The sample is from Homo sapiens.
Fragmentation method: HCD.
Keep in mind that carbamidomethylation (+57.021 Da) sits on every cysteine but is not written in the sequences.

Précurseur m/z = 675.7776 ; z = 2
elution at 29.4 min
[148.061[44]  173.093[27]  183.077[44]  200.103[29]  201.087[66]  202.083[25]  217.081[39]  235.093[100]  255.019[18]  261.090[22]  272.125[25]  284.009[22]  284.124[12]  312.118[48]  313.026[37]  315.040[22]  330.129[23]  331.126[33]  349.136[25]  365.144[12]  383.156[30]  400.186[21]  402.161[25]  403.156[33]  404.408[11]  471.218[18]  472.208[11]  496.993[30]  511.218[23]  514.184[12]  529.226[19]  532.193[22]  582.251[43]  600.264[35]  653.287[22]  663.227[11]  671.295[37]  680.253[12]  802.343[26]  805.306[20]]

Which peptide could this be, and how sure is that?
EAEAQAAMEANSE - secure, 99%

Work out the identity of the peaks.
235.093 y2+
201.087 b2+
312.118 b3-H2O+
183.077 b2-H2O+
148.061 y1+
582.251 b6-H2O+
217.081 y2-H2O+
671.295 b7+
600.264 b6+
331.126 y3-H2O+
383.156 b4-H2O+
200.103 int. AQ
173.093 a2+
802.343 b8+
202.083 int. NS
402.161 y4-H2O+
349.136 y3+
272.125 int. AEA
330.129 b3+
511.218 b5-H2O+
653.287 b7-H2O+
532.193 y5-NH3+
261.090 int. ME
400.186 int. AEAQ
805.306 y8-NH3+
529.226 b5+
680.253 y6+
663.227 y6-NH3+